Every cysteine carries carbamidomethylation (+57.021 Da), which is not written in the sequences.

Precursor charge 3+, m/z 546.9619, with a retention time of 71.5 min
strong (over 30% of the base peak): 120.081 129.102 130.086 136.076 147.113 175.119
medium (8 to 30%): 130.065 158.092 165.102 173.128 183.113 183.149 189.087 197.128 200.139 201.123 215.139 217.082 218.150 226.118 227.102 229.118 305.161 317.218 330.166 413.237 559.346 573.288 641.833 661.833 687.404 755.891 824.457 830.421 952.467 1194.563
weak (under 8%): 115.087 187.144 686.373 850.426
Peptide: KDLTDLEHQLEVAK
Confidence: firm
Chemical formula: C71H119N19O25; Calculated mass: 1637.8625 Da; Precursor mass error: +0.9 ppm; Matched intensity: 56%; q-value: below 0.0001; Protein match: Golgin A4 (golga4, A0A8C4GN50); Location: 871-884; Protein's organism: Dicentrarchus labrax; Precursor neutral mass: 1637.864 Da
Fragment assignments: y1-H2O = 129.102 | y1-NH3 = 130.086 | y1 = 147.113 | y2-H2O = 200.139 | y2-NH3 = 201.123 | y2 = 218.150 | b2-H2O = 226.118 | b2-NH3 = 227.102 | y3 = 317.218 | internal-DLT = 330.166 | internal-LEVA = 413.237 | y5 = 559.346 | b5 = 573.288 | y11^2 = 641.833 | b11^2 = 661.833 | b6 = 686.373 | y6 = 687.404 | y13^2 = 755.891 | y7 = 824.457 | b8 = 952.467

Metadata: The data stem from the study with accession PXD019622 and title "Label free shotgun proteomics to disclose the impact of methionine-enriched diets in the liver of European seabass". The specimen is from Dicentrarchus labrax. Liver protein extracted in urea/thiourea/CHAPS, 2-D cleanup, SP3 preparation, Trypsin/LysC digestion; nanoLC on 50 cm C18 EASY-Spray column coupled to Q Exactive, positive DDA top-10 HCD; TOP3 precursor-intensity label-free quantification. Experimental condition: material: liver; time: 85 days of feeding. The proteins were cleaved with trypsin. Instrument of acquisition: Q Exactive.